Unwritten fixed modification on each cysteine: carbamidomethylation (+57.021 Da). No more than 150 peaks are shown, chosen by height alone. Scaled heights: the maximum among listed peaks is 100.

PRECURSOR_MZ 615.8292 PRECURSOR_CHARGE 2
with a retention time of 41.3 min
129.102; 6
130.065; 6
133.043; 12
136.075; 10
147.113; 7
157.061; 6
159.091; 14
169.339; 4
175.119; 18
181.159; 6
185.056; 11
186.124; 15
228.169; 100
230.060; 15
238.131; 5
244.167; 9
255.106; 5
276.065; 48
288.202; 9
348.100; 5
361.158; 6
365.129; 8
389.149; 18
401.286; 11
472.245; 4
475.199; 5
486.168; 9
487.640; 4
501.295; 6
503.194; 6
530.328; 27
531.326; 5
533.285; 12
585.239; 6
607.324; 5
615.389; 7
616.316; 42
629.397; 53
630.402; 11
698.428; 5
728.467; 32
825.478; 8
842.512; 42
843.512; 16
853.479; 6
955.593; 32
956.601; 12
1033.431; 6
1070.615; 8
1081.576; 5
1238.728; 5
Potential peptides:
  CDLNVVELLR	99%
Modifications: only the fixed ones
Elemental formula: C52H91N15O17S
Theoretical neutral mass: 1229.6438 Da
Precursor mass error: +0.0 ppm
Cleavages seen: 9 of 9
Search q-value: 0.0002
Protein: Lipocalin 6 (LCN6, F7CXM9)
Residues: 81-90
Peak identities: 175.119 y1 | 288.202 y2 | 401.286 y3 | 530.328 y4 | 629.397 y5 | 728.467 y6 | 842.512 y7 | 955.593 y8 | 1070.615 y9 | 276.065 b2 | 389.149 b3 | 503.194 b4 | 825.478 y7-NH3 | 486.168 b4-NH3 | 585.239 b5-NH3 | 133.043 a1 | 361.158 a3 | 475.199 a4 | 607.324 parent-NH3++ | 630.402 y5 13C | 843.512 y7 13C | 956.601 y8 13C

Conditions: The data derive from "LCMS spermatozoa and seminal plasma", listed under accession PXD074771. Organism of origin: Equus caballus. Sample conditions: material: spermatozoa (semen pellet). Digestion: trypsin. Fragment spectra were generated by HCD and measured on Q Exactive HF.